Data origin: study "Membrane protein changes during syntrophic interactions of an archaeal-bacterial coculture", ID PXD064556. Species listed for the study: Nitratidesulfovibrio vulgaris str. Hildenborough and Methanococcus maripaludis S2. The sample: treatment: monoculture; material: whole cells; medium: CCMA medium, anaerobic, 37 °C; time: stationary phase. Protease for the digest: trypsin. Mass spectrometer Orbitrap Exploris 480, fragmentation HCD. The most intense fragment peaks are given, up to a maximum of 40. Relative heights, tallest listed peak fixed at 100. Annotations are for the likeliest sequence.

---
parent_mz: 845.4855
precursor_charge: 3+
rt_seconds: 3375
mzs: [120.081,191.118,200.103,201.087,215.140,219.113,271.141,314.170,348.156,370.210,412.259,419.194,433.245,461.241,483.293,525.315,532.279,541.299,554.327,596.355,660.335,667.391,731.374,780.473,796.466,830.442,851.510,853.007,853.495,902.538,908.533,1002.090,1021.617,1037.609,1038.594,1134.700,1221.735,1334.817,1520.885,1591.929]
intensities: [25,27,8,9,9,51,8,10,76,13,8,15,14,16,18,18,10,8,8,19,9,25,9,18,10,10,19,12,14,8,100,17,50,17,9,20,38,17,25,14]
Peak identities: 120.081 = immonium F | 191.118 = a2 | 200.103 = int. AGA | 201.087 = int. AE | 219.113 = b2 | 271.141 = int. AGAA | 314.170 = int. AEI | 348.156 = b3 | 433.245 = a4 | 461.241 = b4 | 525.315 = y5 | 532.279 = b5 | 596.355 = y6 | 660.335 = b7 | 667.391 = y7 | 731.374 = b8 | 780.473 = y8 | 796.466 = y17++ | 830.442 = b9 | 851.510 = y9 | 853.007 = y18++ | 902.538 = y19++ | 908.533 = y10 | 1002.090 = y22++ | 1021.617 = y11 | 1037.609 = y23++ | 1134.700 = y12 | 1221.735 = y13 | 1334.817 = y14 | 1520.885 = y16 | 1591.929 = y17
Best hit: FAEIAGAAVLAGELSLIGALAAGHLAK - 99%
Molecular formula: C116H192N30O33 | Share of listed intensity explained: 88% | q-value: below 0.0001 | Source protein: 3-hydroxy-3-methylglutaryl coenzyme A reductase (hmgA, Q6M131) | Species: Methanococcus maripaludis | Order taken from the database: F1-A2, G6-A7, G12-E13, G23-K27